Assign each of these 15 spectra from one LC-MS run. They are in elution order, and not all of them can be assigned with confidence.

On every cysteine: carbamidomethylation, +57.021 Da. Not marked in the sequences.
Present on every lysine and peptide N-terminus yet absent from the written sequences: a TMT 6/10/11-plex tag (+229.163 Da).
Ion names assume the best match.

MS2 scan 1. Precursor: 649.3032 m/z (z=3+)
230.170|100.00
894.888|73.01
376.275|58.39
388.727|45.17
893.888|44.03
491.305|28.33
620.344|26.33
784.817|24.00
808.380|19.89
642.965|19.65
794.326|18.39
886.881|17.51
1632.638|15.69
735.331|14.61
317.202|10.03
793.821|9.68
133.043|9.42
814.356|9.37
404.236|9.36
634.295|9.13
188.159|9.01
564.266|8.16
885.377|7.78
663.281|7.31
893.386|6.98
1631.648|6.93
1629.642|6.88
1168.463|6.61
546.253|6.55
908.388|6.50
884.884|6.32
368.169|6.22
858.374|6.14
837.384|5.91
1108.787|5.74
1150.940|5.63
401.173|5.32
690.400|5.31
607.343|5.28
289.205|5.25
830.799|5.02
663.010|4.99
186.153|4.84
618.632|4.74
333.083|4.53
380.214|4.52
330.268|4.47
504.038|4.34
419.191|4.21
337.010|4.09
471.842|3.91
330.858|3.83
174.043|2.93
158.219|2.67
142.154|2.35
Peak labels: 230.170 is intact tag | 376.275 is y1 | 388.727 is y4²⁺ | 491.305 is y2 | 620.344 is y3 | 784.817 is b12²⁺ | 642.965 is prec-NH3³⁺ | 735.331 is b5 | 317.202 is b1 | 133.043 is imm(C(cam)) | 814.356 is y12²⁺ | 404.236 is b2 | 564.266 is b3 | 1168.463 is b9 | 546.253 is b3-H2O | 289.205 is a1 | 380.214 is y4-NH3²⁺
Peptide: SSCNGTCGDREDK as its M+2 isotope
Chance of being right: 99%
Order taken from the database: N4-G5, T6-D9

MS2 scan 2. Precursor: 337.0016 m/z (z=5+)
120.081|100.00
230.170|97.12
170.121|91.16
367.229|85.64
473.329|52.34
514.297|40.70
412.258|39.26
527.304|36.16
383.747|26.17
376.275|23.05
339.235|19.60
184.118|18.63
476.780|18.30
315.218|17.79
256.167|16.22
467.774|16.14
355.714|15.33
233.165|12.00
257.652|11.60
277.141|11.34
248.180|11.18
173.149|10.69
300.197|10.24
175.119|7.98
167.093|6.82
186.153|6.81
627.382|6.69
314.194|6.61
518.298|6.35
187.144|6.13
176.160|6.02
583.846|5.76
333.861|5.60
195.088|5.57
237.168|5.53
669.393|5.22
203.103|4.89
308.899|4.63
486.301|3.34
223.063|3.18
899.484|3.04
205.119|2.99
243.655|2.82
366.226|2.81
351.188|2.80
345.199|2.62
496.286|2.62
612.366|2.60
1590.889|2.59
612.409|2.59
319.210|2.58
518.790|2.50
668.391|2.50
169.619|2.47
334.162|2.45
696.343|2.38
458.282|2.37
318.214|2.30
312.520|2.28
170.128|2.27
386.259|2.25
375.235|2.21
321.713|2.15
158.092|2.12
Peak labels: 120.081 is imm(F) | 230.170 is intact tag | 367.229 is b1 | 473.329 is y2 | 514.297 is b2 | 412.258 is y5²⁺ | 527.304 is y7²⁺ | 383.747 is y4²⁺ | 376.275 is y1 | 339.235 is a1 | 184.118 is b1²⁺ | 476.780 is y6²⁺ | 315.218 is y3²⁺ | 256.167 is y4³⁺ | 467.774 is y6-H2O²⁺ | 355.714 is b4-H2O²⁺ | 257.652 is b2²⁺ | 167.093 is internal-GH-CO | 627.382 is b3 | 314.194 is b3²⁺ | 518.298 is y7-H2O²⁺ | 583.846 is y8²⁺ | 195.088 is internal-GH | 237.168 is y2²⁺ | 486.301 is a2 | 351.188 is b7³⁺ | 496.286 is b2-H2O | 612.409 is y3-NH3 | 518.790 is y7-NH3²⁺ | 375.235 is y4-NH3²⁺
Peptide: HFLTEGHRPK as its M+1 isotope
Chance of being right: 99%
Order taken from the database: none

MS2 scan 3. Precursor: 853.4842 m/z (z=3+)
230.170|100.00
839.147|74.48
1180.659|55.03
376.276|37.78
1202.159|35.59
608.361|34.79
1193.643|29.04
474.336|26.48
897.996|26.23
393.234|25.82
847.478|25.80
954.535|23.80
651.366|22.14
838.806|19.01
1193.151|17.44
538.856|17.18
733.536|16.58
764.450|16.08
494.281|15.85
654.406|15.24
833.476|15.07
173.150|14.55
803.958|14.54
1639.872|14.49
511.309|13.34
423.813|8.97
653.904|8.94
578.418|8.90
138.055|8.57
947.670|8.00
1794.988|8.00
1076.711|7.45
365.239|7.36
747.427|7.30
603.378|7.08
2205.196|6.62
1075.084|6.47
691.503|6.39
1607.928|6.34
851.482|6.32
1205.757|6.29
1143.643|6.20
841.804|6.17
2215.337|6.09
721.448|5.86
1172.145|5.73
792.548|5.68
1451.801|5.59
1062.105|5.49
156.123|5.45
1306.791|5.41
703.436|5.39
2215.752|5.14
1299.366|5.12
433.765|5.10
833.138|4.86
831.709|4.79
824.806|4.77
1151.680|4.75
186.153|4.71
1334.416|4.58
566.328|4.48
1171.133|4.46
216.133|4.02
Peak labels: 230.170 is intact tag | 376.276 is y1 | 474.336 is y4²⁺ | 897.996 is y13²⁺ | 393.234 is b1 | 847.478 is prec-H2O³⁺ | 954.535 is y14²⁺ | 651.366 is b3 | 538.856 is y5²⁺ | 733.536 is y2 | 764.450 is b4 | 494.281 is b2 | 833.476 is b5-H2O | 803.958 is y11²⁺ | 423.813 is y3²⁺ | 653.904 is y7²⁺ | 947.670 is y4 | 1794.988 is y13 | 1076.711 is y5 | 365.239 is a1 | 747.427 is b4-NH3 | 603.378 is y6²⁺ | 1075.084 is y16-NH3²⁺ | 851.482 is b5 | 1205.757 is y6 | 1306.791 is y7
Peptide: YTR[+0.9840]ISTGGGETEETLKK
Chance of being right: 90%
Order taken from the database: G7-E10

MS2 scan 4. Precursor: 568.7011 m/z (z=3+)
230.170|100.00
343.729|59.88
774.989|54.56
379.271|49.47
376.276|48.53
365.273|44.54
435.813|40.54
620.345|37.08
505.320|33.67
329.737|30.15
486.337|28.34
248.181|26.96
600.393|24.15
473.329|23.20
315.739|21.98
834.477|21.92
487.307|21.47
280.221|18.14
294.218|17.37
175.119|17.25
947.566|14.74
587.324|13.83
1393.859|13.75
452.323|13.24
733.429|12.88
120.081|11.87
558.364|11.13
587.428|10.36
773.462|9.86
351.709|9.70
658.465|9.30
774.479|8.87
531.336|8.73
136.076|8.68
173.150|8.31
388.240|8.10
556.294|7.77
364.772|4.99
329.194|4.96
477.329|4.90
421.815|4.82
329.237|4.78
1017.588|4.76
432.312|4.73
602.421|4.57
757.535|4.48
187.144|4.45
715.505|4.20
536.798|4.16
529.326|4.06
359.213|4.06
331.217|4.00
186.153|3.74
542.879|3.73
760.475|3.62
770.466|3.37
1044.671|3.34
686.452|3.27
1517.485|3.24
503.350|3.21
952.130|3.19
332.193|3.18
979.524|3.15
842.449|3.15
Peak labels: 230.170 is intact tag | 379.271 is b3²⁺ | 376.276 is y1 | 435.813 is b4²⁺ | 620.345 is y3 | 505.320 is y2 | 329.737 is b2²⁺ | 486.337 is b5²⁺ | 600.393 is b7²⁺ | 834.477 is y5 | 487.307 is y2-H2O | 294.218 is b1²⁺ | 947.566 is y6 | 733.429 is y4 | 587.428 is b1 | 658.465 is b2 | 477.329 is b5-H2O²⁺ | 757.535 is b3 | 542.879 is b6²⁺
Peptide: KAVLTIDEK
Chance of being right: 99%
Order taken from the database: none

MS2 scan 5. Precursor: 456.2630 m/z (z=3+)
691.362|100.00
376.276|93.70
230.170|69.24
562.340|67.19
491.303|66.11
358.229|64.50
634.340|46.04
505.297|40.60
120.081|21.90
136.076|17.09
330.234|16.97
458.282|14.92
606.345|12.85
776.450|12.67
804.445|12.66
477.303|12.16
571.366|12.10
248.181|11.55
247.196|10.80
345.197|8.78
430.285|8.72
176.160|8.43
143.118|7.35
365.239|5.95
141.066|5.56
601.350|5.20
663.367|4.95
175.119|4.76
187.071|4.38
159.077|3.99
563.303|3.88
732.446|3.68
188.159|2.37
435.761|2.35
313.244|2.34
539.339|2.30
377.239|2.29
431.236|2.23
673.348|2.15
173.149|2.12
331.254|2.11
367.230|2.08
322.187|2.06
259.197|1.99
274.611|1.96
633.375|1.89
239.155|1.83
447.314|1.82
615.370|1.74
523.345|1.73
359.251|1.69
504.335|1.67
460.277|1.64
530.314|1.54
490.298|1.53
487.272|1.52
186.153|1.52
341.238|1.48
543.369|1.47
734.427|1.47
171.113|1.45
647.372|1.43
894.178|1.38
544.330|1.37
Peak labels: 691.362 is b4 | 376.276 is y1 | 230.170 is intact tag | 562.340 is y3 | 491.303 is y2 | 358.229 is b1 | 634.340 is b3 | 505.297 is b2 | 120.081 is imm(F) | 330.234 is a1 | 606.345 is a3 | 776.450 is a5 | 804.445 is b5 | 477.303 is a2 | 143.118 is internal-GL-CO | 663.367 is a4 | 187.071 is internal-EG | 159.077 is internal-EG-CO | 732.446 is y5 | 673.348 is b4-H2O | 359.251 is y1-NH3 | 171.113 is internal-GL | 544.330 is y3-H2O
Peptide: QFEGLADK as its M+1 isotope
Chance of being right: 99%
Order taken from the database: none

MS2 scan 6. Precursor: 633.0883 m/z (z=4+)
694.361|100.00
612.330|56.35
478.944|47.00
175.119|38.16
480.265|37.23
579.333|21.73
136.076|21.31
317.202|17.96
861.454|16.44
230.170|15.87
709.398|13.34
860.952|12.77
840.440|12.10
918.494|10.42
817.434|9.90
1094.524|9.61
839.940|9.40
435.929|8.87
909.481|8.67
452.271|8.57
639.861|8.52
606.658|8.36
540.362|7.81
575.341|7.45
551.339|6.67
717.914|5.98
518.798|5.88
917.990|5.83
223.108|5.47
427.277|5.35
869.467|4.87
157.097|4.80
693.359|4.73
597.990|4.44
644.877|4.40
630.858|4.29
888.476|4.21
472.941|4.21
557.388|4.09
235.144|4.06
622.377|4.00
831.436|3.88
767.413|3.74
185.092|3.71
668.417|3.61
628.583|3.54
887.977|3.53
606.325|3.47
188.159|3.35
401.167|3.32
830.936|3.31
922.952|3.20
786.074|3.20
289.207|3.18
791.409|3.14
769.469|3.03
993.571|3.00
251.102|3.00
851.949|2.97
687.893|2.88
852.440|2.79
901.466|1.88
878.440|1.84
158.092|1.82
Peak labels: 694.361 is b4 | 612.330 is y15³⁺ | 478.944 is y11³⁺ | 175.119 is y1 | 480.265 is b2 | 579.333 is b3 | 136.076 is imm(Y) | 317.202 is b1 | 861.454 is y14-NH3²⁺ iso1 | 230.170 is intact tag | 709.398 is y11-NH3²⁺ | 860.952 is y14-NH3²⁺ | 918.494 is y15²⁺ iso1 | 817.434 is y13-NH3²⁺ | 1094.524 is b8 | 435.929 is y10³⁺ | 909.481 is y15-NH3²⁺ | 452.271 is a2 | 540.362 is y4-NH3 | 575.341 is y9²⁺ | 551.339 is a3 | 717.914 is y11²⁺ | 518.798 is y8²⁺ | 917.990 is y15²⁺ | 223.108 is internal-SY-CO | 427.277 is y3-NH3 | 869.467 is y14²⁺ | 157.097 is internal-PS-CO | 644.877 is y10-NH3²⁺ | 557.388 is y4 | 185.092 is internal-PS | 668.417 is y5-NH3 | 628.583 is prec-NH3⁴⁺ | 401.167 is internal-DPST | 289.207 is a1 | 791.409 is b5 | 769.469 is y6-NH3 | 251.102 is internal-SY | 878.440 is b6 | 158.092 is y1-NH3
Peptide: SYVDPSTDERLSYTQLLRR as its M+1 isotope
Chance of being right: 99%
Order taken from the database: T7-D8, S12-Q15, L16-R18

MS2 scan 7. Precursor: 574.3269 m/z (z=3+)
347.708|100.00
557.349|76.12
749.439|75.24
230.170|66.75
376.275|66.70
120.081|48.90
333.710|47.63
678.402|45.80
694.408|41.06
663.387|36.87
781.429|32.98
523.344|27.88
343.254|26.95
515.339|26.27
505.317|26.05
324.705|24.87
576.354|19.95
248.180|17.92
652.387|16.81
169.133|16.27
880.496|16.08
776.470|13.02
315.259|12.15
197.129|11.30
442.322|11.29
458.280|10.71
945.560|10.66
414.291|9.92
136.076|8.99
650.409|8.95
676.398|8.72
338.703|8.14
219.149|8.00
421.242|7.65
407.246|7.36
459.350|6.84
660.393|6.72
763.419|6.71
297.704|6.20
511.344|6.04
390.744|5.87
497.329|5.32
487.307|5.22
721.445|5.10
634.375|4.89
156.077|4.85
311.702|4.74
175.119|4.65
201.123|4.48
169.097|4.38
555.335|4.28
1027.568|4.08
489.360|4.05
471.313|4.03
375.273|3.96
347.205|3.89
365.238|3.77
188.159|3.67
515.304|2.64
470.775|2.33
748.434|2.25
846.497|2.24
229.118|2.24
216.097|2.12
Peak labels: 347.708 is b4²⁺ | 557.349 is b3 | 230.170 is intact tag | 376.275 is y1 | 120.081 is imm(F) | 694.408 is b4 | 781.429 is y4 | 523.344 is y2 | 343.254 is b1 | 652.387 is y3 | 880.496 is y5 | 315.259 is a1 | 442.322 is b2 | 676.398 is b4-H2O | 338.703 is b4-H2O²⁺ | 421.242 is b5²⁺ | 763.419 is y4-H2O | 634.375 is y3-H2O | 201.123 is internal-VE-CO | 1027.568 is y6 | 470.775 is b6²⁺ | 229.118 is internal-VE
Peptide: LVS[+27.9949]HFVEEFK
Chance of being right: 90%
Order taken from the database: none

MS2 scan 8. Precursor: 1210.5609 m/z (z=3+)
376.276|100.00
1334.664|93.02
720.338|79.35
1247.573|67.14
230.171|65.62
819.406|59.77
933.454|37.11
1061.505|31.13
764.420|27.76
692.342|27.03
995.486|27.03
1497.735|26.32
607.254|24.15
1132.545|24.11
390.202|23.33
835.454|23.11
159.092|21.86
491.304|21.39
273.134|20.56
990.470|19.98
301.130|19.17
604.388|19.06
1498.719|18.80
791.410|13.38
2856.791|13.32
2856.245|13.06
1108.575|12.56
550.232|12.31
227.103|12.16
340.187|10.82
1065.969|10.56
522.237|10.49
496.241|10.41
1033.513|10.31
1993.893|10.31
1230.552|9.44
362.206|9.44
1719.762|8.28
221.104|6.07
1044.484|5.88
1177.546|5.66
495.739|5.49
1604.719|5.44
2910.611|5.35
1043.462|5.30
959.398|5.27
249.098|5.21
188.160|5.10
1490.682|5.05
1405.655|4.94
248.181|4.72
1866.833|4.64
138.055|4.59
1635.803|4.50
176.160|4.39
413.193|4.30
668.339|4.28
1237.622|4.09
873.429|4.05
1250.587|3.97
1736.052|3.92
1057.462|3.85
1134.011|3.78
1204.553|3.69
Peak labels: 376.276 is y1 | 1334.664 is y9 | 720.338 is b4 | 1247.573 is b10 | 230.171 is intact tag | 819.406 is b5 | 933.454 is b6 | 1061.505 is b8 | 764.420 is y4 | 692.342 is a4 | 995.486 is y6 | 1497.735 is y10 | 607.254 is b3 | 1132.545 is b9 | 390.202 is b1 | 835.454 is y5 | 159.092 is imm(W) | 491.304 is y2 | 273.134 is internal-HY-CO | 990.470 is b7 | 301.130 is internal-HY | 604.388 is y3 | 791.410 is a5 | 1108.575 is y7 | 550.232 is b2 | 227.103 is internal-PE | 340.187 is internal-PEL | 1065.969 is b17²⁺ | 522.237 is a2 | 1033.513 is a8 | 1993.893 is b16 | 1230.552 is b10-NH3 | 362.206 is a1 | 1044.484 is b8-NH3 | 1604.719 is b13 | 1490.682 is b12 | 413.193 is internal-FQH | 1237.622 is y8 | 1057.462 is b17-NH3²⁺
Peptide: CCGLVNGAADWGNNFQHYPELCACLDK as its M+2 isotope
Chance of being right: 98%
Order taken from the database: W11-G12, N14-Q16

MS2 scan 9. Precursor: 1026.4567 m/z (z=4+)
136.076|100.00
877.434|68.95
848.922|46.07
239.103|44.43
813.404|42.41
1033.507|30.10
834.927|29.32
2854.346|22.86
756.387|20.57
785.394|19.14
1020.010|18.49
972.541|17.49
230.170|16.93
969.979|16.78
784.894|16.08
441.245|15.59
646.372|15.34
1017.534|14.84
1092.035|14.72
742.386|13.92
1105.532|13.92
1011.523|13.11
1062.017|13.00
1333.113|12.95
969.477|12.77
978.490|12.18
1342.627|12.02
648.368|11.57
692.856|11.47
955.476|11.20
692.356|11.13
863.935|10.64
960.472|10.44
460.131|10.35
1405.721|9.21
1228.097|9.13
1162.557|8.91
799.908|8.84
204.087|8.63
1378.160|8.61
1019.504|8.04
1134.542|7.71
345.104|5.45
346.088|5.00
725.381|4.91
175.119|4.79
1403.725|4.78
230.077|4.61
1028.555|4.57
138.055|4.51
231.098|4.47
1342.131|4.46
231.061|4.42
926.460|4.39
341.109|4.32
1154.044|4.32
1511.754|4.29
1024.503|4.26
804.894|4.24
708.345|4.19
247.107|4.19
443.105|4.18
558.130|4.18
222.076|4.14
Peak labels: 136.076 is imm(Y) | 877.434 is b16²⁺ | 848.922 is b15²⁺ | 239.103 is y2 | 813.404 is b14²⁺ | 1033.507 is b19²⁺ | 756.387 is b12²⁺ | 785.394 is b13²⁺ iso1 | 230.170 is intact tag | 969.979 is b18²⁺ iso1 | 784.894 is b13²⁺ | 441.245 is b6²⁺ | 1105.532 is b21²⁺ | 1011.523 is b7-NH3 | 1062.017 is b20²⁺ | 1333.113 is b28-H2O²⁺ | 969.477 is b18²⁺ | 1342.627 is b28²⁺ iso1 | 692.856 is b11²⁺ iso1 | 692.356 is b11²⁺ | 960.472 is b18-H2O²⁺ | 460.131 is internal-DNDD | 1162.557 is b23²⁺ | 345.104 is internal-DND | 346.088 is internal-DDD | 725.381 is b5 | 230.077 is internal-DN | 1028.555 is b7 | 231.098 is internal-TE | 1342.131 is b28²⁺ | 231.061 is internal-DD | 1154.044 is b23-NH3²⁺ | 1511.754 is b12 | 1024.503 is b19-H2O²⁺ | 804.894 is b14-NH3²⁺
Peptide: GFGSFRFPSGNQGGAGPSQGSGGGTGGSVYTEDNDDDLYG as its M+2 isotope
Chance of being right: 85%
Order taken from the database: G1-F5, P8-N11, P17-S18, G24-S28, V29-L38, Y39-G40

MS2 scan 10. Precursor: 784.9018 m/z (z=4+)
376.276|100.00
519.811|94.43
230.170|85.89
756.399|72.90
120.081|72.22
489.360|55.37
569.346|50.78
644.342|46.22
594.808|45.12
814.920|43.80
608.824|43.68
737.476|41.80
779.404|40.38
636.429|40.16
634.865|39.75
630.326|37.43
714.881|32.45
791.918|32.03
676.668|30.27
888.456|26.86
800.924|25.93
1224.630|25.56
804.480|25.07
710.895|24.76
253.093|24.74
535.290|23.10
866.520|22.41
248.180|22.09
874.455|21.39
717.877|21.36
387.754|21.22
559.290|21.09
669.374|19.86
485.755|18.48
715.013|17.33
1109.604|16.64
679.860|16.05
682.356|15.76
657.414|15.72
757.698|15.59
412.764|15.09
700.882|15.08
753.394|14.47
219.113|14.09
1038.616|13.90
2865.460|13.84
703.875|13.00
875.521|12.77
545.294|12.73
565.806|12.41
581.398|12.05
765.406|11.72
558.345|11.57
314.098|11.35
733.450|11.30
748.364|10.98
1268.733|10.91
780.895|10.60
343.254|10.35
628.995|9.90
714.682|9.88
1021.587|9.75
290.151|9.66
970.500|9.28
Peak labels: 376.276 is y1 | 519.811 is b7²⁺ | 230.170 is intact tag | 120.081 is imm(F) | 489.360 is y2 | 569.346 is b8²⁺ | 814.920 is b12²⁺ | 737.476 is y4 | 779.404 is b11²⁺ | 636.429 is y3 | 634.865 is b9²⁺ | 714.881 is b10²⁺ | 676.668 is b15³⁺ | 888.456 is b13²⁺ | 1224.630 is y8 | 253.093 is internal-HD | 866.520 is y5 | 715.013 is b16³⁺ iso1 | 1109.604 is y7 | 757.698 is b17³⁺ | 412.764 is b5²⁺ | 219.113 is internal-AF | 1038.616 is b7 | 581.398 is b3-NH3 | 1268.733 is b9 | 343.254 is b1 | 714.682 is b16³⁺ | 1021.587 is b7-NH3
Peptide: LVRPEVDVMCT[+27.9949]AFHDNEETFLK
Chance of being right: 90%
Order taken from the database: V2-E5, V6-D7

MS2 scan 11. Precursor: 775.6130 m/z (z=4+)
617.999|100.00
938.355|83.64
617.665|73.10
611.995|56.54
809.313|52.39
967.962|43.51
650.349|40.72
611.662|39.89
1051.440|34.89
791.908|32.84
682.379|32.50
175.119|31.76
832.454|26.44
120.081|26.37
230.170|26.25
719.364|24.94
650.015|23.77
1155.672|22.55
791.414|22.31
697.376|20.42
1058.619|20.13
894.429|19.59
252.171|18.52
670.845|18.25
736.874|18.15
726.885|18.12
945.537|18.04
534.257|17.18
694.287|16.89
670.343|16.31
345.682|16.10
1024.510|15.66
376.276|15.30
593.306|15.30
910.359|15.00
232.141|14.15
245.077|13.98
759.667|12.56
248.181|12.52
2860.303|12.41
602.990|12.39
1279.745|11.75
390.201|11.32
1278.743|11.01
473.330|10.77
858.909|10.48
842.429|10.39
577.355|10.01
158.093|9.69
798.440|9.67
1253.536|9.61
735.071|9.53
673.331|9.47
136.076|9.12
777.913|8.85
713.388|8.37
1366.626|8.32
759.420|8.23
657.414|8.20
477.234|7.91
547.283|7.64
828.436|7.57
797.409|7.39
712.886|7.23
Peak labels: 938.355 is b6 | 809.313 is b5 | 967.962 is y15²⁺ | 1051.440 is b7 | 682.379 is y5 | 175.119 is y1 | 120.081 is imm(F) | 230.170 is intact tag | 894.429 is y14²⁺ | 736.874 is y11²⁺ | 534.257 is b3 | 694.287 is b4 | 1024.510 is y16²⁺ | 910.359 is a6 | 390.201 is b1 | 858.909 is y13²⁺ | 158.093 is y1-NH3 | 136.076 is imm(Y) | 477.234 is b2 | 797.409 is y6
Peptide: CSGCDEIIFAEDYQRVEDLAWHR as its M+1 isotope
Chance of being right: 99%
Order taken from the database: E11-D12, Y13-E17, L19-H22

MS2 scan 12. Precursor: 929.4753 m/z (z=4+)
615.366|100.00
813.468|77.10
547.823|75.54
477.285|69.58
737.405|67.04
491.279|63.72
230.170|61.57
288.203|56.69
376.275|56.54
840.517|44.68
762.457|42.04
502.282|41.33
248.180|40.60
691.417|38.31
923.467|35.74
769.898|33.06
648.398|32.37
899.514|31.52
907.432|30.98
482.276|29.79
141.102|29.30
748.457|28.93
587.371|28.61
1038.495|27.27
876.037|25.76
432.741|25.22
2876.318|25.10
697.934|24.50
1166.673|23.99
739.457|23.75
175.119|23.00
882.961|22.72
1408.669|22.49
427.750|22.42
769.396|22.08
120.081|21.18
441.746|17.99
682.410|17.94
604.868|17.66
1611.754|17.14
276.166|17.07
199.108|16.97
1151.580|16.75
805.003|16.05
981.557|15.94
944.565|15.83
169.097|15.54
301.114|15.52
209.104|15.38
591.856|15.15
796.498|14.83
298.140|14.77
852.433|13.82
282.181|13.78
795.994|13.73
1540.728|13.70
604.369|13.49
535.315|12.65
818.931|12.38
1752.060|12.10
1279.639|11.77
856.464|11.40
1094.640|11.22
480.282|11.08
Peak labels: 615.366 is b4 | 737.405 is y7 | 230.170 is intact tag | 502.282 is b3 | 923.467 is y9 | 587.371 is a4 | 1038.495 is y10 | 175.119 is y1 | 1408.669 is y13 | 120.081 is imm(F) | 276.166 is y2 | 1151.580 is y11 | 981.557 is b8-CH4SO | 301.114 is internal-GGAD | 852.433 is y8 | 1279.639 is y12 | 1094.640 is b9-CH4SO
Peptide: ASNLPM[+15.9949]SVIIVGVGGADFEAMEQLDADGGPLHTR as its M+2 isotope
Chance of being right: 75%
Close rivals: ASNLPMSVIIVGVGGADFEAM[+15.9949]EQLDADGGPLHTR as its M+2 isotope (prob. 10%)

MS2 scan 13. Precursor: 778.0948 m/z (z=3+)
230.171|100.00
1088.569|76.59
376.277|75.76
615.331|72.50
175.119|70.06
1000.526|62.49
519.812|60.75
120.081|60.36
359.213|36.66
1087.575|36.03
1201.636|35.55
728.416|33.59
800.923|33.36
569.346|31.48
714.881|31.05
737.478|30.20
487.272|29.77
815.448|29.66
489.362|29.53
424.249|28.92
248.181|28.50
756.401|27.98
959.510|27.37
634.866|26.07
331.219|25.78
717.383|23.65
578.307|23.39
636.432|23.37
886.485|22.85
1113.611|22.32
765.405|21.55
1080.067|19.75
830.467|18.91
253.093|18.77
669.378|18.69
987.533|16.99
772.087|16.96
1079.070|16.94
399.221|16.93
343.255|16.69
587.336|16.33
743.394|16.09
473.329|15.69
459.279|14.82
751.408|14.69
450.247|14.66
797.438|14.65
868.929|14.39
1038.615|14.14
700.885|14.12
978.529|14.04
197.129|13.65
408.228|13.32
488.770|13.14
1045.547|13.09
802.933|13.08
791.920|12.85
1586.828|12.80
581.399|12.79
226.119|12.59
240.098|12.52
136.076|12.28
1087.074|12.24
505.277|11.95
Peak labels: 230.171 is intact tag | 1088.569 is y8-H2O iso1 | 615.331 is b3 | 175.119 is y1 | 1000.526 is b7 | 120.081 is imm(F) | 359.213 is b1 | 1087.575 is y8-H2O | 1201.636 is y9-NH3 | 728.416 is b4 | 714.881 is y11-NH3²⁺ | 487.272 is b2 | 815.448 is b5 | 424.249 is y6²⁺ | 959.510 is y7-NH3 | 331.219 is a1 | 717.383 is y5-NH3 | 578.307 is y4 | 886.485 is b6 | 1113.611 is b8 | 830.467 is y6-NH3 | 772.087 is prec-NH3³⁺ | 587.336 is a3 | 459.279 is a2 | 450.247 is y3 | 797.438 is b5-H2O | 978.529 is y16-NH3²⁺ | 488.770 is y7²⁺ | 1586.828 is y13-NH3
Peptide: EQQLSANIIEELRQFQR as its M+1 isotope
Chance of being right: 99%
Order taken from the database: I9-E10, L12-R13, F15-Q16

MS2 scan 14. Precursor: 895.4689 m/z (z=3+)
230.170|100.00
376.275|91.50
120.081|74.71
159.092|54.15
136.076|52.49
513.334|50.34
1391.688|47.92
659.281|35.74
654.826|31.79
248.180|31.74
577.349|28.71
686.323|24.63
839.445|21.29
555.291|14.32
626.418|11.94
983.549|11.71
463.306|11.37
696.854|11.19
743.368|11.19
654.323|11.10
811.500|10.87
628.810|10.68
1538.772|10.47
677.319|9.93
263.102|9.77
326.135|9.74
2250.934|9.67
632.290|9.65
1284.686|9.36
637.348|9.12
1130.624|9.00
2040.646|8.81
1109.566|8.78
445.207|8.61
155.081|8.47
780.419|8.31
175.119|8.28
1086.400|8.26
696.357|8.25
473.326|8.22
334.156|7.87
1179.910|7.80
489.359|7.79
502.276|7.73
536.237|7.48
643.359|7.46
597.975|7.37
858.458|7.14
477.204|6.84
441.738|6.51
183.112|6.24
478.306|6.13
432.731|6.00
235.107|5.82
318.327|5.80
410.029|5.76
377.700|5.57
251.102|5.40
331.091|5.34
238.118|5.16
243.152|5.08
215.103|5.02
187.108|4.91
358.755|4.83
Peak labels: 230.170 is intact tag | 376.275 is y1 | 120.081 is imm(F) | 577.349 is y3 | 686.323 is b10²⁺ | 839.445 is y5 | 555.291 is b8²⁺ | 463.306 is y2 | 628.810 is b9²⁺ | 677.319 is b10-H2O²⁺ | 780.419 is b5 | 643.359 is b4 | 477.204 is internal-TLDM[+15.9949]
Peptide: LNEGHTLDM[+15.9949]DLVFLFDNSK as its M+2 isotope
Chance of being right: 99%
Order taken from the database: L1-G4, T6-D8, L11-L14, F15-D16

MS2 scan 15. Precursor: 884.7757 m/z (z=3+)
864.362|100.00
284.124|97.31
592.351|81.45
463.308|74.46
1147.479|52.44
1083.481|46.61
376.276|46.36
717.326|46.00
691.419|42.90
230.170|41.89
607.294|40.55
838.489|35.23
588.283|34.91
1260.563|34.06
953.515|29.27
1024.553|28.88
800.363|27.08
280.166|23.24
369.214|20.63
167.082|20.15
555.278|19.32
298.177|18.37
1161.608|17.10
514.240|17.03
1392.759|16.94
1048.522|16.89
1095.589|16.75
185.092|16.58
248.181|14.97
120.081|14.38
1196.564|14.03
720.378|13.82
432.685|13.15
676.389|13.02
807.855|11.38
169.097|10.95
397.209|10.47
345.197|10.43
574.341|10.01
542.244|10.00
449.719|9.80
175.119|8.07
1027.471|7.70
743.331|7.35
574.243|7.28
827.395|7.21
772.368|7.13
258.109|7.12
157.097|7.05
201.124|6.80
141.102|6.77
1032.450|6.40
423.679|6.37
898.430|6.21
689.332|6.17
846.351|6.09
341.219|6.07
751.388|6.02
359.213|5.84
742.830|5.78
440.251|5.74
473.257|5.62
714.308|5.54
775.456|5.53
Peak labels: 864.362 is b5 | 284.124 is internal-PAD | 592.351 is y3 | 463.308 is y2 | 1147.479 is b8 | 1083.481 is b8-CH4SO | 376.276 is y1 | 717.326 is b4 | 691.419 is y4 | 230.170 is intact tag | 838.489 is y5 | 588.283 is b3 | 1260.563 is b9 | 953.515 is y6 | 1024.553 is y7 | 800.363 is b5-CH4SO | 280.166 is internal-LPS-H2O | 369.214 is internal-PSLA | 167.082 is internal-PS-H2O | 555.278 is internal-PSLAAD | 298.177 is internal-LPS | 1392.759 is y11 | 1095.589 is y8 | 185.092 is internal-PS | 120.081 is imm(F) | 1196.564 is b9-CH4SO | 169.097 is internal-PA | 397.209 is internal-PADL | 574.341 is y3-H2O | 258.109 is internal-AAD | 157.097 is internal-PS-CO | 201.124 is internal-SL | 141.102 is internal-PA-CO | 1032.450 is b7 | 689.332 is a4 | 846.351 is b5-H2O | 359.213 is b1 | 440.251 is internal-PSLAA | 473.257 is b2
Peptide: ENDEM[+15.9949]PADLPSLAADFVESK
Chance of being right: 99%
Order taken from the database: P6-A7, P10-L12

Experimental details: The origin of the sample is Homo sapiens. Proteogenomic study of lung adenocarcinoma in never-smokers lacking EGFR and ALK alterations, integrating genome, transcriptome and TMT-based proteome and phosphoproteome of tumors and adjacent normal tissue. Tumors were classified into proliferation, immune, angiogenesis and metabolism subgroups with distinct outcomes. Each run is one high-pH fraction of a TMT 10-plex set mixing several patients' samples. Sample conditions: material: lung tissue; clinical group: never-smoker lung adenocarcinoma without EGFR or ALK alteration; extract: tryptic peptides, high-pH reversed-phase fraction, global proteome; fraction: 16. Cleaved with trypsin. Instrument: Q Exactive (fragmentation by HCD).